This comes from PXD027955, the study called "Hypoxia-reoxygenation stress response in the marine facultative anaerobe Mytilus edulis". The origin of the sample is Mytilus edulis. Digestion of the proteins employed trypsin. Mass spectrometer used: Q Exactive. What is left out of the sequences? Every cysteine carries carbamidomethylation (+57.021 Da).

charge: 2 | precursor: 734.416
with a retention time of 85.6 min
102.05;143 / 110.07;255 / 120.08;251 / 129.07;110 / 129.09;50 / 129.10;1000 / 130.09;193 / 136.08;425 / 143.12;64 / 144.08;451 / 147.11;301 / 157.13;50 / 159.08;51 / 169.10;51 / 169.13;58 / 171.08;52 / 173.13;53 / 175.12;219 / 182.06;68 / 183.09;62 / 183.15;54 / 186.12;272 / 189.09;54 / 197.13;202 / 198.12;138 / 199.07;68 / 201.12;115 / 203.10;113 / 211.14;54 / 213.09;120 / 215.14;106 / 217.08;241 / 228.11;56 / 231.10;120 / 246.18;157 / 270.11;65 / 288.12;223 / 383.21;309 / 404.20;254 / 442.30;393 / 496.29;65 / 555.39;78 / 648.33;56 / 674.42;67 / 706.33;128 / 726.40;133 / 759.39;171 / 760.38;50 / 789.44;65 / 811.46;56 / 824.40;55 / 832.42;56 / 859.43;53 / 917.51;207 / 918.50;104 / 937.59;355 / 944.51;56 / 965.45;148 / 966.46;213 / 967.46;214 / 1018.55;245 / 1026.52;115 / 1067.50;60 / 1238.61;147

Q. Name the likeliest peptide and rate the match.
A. TDEGKPWVLPVVK
Confidence: high, 99%
Competing matches: none

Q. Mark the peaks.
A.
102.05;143 immonium E / 110.07;255 ? / 120.08;251 ? / 129.07;110 ? / 129.09;50 ? / 129.10;1000 y1-H2O / 130.09;193 y1-NH3 / 136.08;425 ? / 143.12;64 ? / 144.08;451 ? / 147.11;301 y1 / 157.13;50 ? / 159.08;51 ? / 169.10;51 ? / 169.13;58 ? / 171.08;52 ? / 173.13;53 ? / 175.12;219 ? / 182.06;68 ? / 183.09;62 ? / 183.15;54 ? / 186.12;272 ? / 189.09;54 a2 / 197.13;202 ? / 198.12;138 ? / 199.07;68 b2-H2O / 201.12;115 ? / 203.10;113 ? / 211.14;54 ? / 213.09;120 ? / 215.14;106 ? / 217.08;241 b2 / 228.11;56 ? / 231.10;120 ? / 246.18;157 y2 / 270.11;65 ? / 288.12;223 ? / 383.21;309 ? / 404.20;254 ? / 442.30;393 y4 / 496.29;65 ? / 555.39;78 y5 / 648.33;56 ? / 674.42;67 ? / 706.33;128 ? / 726.40;133 ? / 759.39;171 ? / 760.38;50 ? / 789.44;65 ? / 811.46;56 ? / 824.40;55 ? / 832.42;56 ? / 859.43;53 ? / 917.51;207 ? / 918.50;104 ? / 937.59;355 y8 / 944.51;56 ? / 965.45;148 ? / 966.46;213 ? / 967.46;214 ? / 1018.55;245 ? / 1026.52;115 b9 / 1067.50;60 ? / 1238.61;147 ?

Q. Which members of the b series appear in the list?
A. b2 and b9.

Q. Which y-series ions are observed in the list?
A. y1, y2, y4, y5 and y8.

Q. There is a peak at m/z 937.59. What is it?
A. m/z 937.59 = y8; the last 8 residues (PWVLPVVK), charge 1+.

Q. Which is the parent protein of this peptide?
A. aspartate transaminase (MEDL_51189, A0A8S3U0D9), residues 41 to 53.